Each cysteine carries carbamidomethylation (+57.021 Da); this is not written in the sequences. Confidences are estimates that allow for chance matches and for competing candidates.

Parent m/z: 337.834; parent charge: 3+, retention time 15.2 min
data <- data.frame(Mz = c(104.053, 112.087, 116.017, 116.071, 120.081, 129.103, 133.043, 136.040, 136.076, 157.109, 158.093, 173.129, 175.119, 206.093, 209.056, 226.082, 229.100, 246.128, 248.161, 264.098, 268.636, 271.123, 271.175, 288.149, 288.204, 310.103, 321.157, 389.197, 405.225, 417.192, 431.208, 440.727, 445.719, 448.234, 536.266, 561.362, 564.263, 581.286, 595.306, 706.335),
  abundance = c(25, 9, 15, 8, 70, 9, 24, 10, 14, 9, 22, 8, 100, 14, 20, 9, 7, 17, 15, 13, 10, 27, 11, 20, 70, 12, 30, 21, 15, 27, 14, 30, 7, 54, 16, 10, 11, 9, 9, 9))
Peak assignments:
104.053: imm M
112.087: imm R-17
120.081: imm F
133.043: imm C(cam)
157.109: y1-18
158.093: y1-17
175.119: y1
271.123: b2-17
271.175: y2-17
288.149: b2
288.204: y2
389.197: a3
417.192: b3
431.208: y3-17
440.727: y6^2
448.234: y3
536.266: a4
564.263: b4
595.306: y4
706.335: y5-18
Suggested sequence: MREFCIR
Chance of being right: 99%
Elemental formula: C42H70N14O11S2
Monoisotopic mass: 1010.4790 Da
Protein: Bleomycin hydrolase (Blmh, Q8R016)
Protein's organism: Mus musculus
Precursor neutral mass: 1010.480 Da
Residues the ladder does not order: none

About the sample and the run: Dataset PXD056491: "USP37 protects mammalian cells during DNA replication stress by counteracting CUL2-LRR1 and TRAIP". Source organism: Mus musculus. The proteins had been digested by trypsin. Analysis was carried out on Q Exactive.